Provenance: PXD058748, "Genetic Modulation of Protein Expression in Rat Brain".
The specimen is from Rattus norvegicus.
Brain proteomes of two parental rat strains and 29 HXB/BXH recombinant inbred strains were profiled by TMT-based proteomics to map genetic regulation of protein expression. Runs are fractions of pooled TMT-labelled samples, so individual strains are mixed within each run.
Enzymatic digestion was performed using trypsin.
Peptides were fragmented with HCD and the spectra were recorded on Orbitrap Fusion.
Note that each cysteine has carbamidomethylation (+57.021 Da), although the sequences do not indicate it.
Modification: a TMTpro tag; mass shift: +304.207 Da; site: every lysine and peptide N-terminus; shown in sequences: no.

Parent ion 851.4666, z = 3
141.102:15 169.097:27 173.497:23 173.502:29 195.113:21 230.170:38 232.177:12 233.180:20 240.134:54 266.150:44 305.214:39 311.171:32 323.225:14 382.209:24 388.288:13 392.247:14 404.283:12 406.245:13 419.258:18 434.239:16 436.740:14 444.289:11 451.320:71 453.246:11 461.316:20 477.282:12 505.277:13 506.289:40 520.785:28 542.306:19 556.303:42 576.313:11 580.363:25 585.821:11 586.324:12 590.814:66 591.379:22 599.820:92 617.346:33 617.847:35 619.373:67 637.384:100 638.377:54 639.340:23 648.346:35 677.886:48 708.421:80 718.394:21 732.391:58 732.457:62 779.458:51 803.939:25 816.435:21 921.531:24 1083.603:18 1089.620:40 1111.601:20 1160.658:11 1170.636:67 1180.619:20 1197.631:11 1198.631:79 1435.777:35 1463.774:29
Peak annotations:
141.102 → int(PA-CO)
169.097 → int(PA)
195.113 → int(PP)
240.134 → int(PAA)
266.150 → int(PPA)
305.214 → cleaved tag
311.171 → int(APAA)
382.209 → int(PAAAA)
434.239 → int(PPAPA)
436.740 → b5(2+)
451.320 → y1
453.246 → int(PAAAAA)
461.316 → b1
505.277 → int(PPAPAA)
520.785 → b7(2+)
556.303 → b8(2+)
580.363 → y2
590.814 → b9-H2O(2+)
599.820 → b9(2+)
619.373 → y3-H2O
637.384 → y3
639.340 → b10-H2O(2+)
648.346 → b10(2+)
677.886 → y12(2+)
708.421 → y4
718.394 → b3
732.391 → b12(2+)
779.458 → y5
816.435 → b14(2+)
921.531 → y7
1083.603 → a8
1089.620 → y9
1111.601 → b8
1160.658 → y10
1170.636 → a9
1180.619 → b9-H2O
1198.631 → b9
1435.777 → a12
1463.774 → b12
Proposed sequence: RPCGPPAASPPAPAAAAAGEK
Confidence in the match: 99%
Mods: only the fixed ones | Chemical formula: C99[13C]14H184N28[15N]4O32S | Calculated monoisotopic mass: 2551.3826 Da | Precursor mass error: -1.8 ppm | Intensity explained: 73% | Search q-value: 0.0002 | Protein: Proline rich 18 (Prr18, A0A8I6AGM4) | Location: 39-59 | Species: Rattus norvegicus | Neutral mass: 2551.378 Da